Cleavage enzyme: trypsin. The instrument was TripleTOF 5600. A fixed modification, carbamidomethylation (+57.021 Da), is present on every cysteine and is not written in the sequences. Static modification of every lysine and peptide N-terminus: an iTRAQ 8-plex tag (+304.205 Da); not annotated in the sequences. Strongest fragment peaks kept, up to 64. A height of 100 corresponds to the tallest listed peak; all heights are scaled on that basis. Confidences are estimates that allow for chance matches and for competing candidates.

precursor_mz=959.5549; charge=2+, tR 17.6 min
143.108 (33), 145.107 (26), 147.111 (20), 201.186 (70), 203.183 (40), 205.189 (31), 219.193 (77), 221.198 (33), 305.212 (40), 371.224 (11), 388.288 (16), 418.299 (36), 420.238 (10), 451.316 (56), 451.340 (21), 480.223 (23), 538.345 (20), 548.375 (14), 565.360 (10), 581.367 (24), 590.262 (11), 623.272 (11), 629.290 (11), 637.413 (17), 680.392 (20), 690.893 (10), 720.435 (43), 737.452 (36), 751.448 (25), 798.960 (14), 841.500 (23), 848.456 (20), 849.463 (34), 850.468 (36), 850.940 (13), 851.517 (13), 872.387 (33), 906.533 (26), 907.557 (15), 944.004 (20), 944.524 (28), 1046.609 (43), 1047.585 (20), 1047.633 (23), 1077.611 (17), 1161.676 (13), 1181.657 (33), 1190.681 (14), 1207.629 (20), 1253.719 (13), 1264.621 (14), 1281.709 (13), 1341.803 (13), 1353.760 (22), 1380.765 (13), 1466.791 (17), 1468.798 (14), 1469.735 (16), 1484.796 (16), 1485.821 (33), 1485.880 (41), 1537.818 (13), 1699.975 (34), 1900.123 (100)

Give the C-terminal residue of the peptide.
Lysine, written K.

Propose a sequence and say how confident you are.
1. LYRPGSVGFVSK - high

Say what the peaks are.
- 305.212: whole tag
- 418.299: b1
- 451.316: y1
- 538.345: y2
- 581.367: b2
- 637.413: y3
- 690.893: b10^2
- 720.435: b3-NH3
- 737.452: b3
- 841.500: y5
- 1077.611: b7
- 1181.657: y9
- 1253.719: a9
- 1281.709: b9
- 1380.765: b10

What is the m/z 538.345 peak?
The peak at m/z 538.345 is y2: the last 2 residues (SK), charge 1+.

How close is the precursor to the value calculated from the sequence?
theoretical_mz=959.5721; error=-18.0 ppm.

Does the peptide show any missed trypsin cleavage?
None present.